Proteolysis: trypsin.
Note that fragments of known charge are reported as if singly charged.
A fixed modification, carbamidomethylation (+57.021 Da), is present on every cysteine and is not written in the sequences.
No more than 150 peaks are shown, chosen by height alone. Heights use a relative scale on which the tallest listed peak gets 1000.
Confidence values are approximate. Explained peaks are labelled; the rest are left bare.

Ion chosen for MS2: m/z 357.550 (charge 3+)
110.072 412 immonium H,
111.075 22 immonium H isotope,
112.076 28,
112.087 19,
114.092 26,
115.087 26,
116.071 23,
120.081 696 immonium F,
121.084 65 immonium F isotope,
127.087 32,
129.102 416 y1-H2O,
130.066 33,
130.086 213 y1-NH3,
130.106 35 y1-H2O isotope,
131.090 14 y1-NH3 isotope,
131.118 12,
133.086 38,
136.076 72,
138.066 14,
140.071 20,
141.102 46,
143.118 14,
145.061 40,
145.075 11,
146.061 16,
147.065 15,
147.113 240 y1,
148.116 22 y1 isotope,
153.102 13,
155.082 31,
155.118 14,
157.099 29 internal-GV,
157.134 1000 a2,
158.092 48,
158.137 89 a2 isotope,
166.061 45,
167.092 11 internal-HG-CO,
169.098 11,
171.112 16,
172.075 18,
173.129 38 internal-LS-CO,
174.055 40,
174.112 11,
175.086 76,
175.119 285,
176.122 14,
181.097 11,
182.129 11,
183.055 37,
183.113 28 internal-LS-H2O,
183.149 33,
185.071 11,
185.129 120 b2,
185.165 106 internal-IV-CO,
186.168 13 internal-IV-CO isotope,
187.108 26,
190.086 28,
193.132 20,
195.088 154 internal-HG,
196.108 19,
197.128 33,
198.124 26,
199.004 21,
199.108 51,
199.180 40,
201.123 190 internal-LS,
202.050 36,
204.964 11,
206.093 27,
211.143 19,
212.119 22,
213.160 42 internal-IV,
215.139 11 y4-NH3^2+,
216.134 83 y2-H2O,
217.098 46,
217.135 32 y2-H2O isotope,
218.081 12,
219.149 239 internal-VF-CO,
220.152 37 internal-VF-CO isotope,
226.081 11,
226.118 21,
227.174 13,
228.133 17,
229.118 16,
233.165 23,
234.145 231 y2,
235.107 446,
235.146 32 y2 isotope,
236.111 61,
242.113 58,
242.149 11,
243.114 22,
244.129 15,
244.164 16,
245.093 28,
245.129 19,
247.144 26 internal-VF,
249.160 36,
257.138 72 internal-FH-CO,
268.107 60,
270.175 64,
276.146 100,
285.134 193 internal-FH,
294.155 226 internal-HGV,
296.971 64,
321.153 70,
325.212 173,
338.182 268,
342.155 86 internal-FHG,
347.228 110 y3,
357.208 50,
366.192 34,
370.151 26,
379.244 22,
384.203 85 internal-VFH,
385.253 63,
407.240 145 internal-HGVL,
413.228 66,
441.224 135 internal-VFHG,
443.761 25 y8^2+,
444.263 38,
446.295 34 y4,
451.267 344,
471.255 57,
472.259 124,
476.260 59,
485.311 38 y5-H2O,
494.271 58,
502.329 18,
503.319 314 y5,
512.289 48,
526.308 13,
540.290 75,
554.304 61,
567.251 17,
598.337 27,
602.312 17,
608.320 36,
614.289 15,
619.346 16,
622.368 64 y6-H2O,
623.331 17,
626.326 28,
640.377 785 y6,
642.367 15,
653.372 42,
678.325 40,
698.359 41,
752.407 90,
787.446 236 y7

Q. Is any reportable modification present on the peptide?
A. Modifications to report: none.

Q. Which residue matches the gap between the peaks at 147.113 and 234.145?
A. A gap of 87.032 fits serine (S), residue mass 87.032.

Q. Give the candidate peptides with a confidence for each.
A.
- AIVFHGVLSK | very strong, 99%

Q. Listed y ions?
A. y1, y2, y3, y4, y5, y6, y7 and y8.